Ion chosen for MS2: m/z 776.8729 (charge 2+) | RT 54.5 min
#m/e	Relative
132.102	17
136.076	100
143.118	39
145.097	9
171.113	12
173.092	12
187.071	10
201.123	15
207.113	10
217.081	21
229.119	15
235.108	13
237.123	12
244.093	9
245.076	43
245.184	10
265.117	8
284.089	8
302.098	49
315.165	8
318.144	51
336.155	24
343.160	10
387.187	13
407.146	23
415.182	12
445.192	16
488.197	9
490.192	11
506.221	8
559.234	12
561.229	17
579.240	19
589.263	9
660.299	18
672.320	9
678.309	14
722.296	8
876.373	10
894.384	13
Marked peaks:
132.102  y1
245.184  y2
173.092  b2
336.155  b3
579.240  b6
678.309  b7
894.384  b9
318.144  b3-H2O
561.229  b6-H2O
660.299  b7-H2O
876.373  b9-H2O
145.097  a2
143.118  int. GI-CO
171.113  int. GI
187.071  int. EG
201.123  int. VT
207.113  int. YA-CO
217.081  int. TD
229.119  int. DI
235.108  int. YA
237.123  int. TY-CO
244.093  int. AGD
245.076  int. DE
265.117  int. TY
284.089  int. DEG-H2O
302.098  int. DEG
343.160  int. AGDV
415.182  int. IDEG
445.192  int. TDID
136.076  imm. Y
Rank 1: ATYAGDVTDIDEGIL
ID confidence: very high, 99%
Mods: none | Monoisotopic mass: 1551.7304 Da | Precursor mass error: +0.5 ppm | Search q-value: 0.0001 | Measured neutral mass: 1551.731 Da | Peptide ends: one end was not made by the enzyme | Stretches of unproven order: A1-T2, A4-D6, T8-D9, I10-G13

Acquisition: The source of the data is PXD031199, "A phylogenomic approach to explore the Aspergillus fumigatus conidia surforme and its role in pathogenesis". The sample: material: conidial surface peptides (trypsin shaving); medium: potato dextrose agar. Protease for the digest: trypsin. The instrument was Q Exactive HF.